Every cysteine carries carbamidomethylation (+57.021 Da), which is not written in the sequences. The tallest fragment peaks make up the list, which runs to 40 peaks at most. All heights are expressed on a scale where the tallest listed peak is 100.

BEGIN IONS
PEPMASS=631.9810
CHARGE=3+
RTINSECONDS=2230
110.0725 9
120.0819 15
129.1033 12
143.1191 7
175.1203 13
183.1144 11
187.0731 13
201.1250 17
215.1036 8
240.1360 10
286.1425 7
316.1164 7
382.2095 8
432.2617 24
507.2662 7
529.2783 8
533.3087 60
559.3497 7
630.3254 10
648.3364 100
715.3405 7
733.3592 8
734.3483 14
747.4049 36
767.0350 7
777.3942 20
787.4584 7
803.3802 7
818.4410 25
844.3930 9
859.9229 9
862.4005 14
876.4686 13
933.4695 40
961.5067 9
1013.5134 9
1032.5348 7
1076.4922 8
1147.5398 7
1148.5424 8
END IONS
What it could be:
#1 [Acetyl]-SKAAFGEEVDAVDTGISR [99%]
Modifications: acetylation on the N-terminus
Formula: C80H128N22O31
Backbone bonds with an ion: 9 of 17
Source protein: DNA fragmentation factor subunit alpha (DFFA, O00273)
Protein's organism: Homo sapiens
Precursor neutral mass: 1892.921 Da
Peak assignments:
175.1203 y1
432.2617 y4
533.3087 y5
648.3364 y6
747.4049 y7
818.4410 y8
933.4695 y9
1032.5348 y10
733.3592 b7
862.4005 b8
1076.4922 b10
1147.5398 b11
630.3254 y6-H2O
240.1360 b2-H2O
382.2095 b4-H2O
529.2783 b5-H2O
715.3405 b7-H2O
844.3930 b8-H2O
183.1144 internal-IS-H2O
187.0731 internal-GE
201.1250 internal-IS
215.1036 internal-VD
286.1425 internal-VDA
316.1164 internal-GEE
120.0819 imm F
1148.5424 b11 isotope

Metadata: Source species: Homo sapiens. Acquired with HCD fragmentation.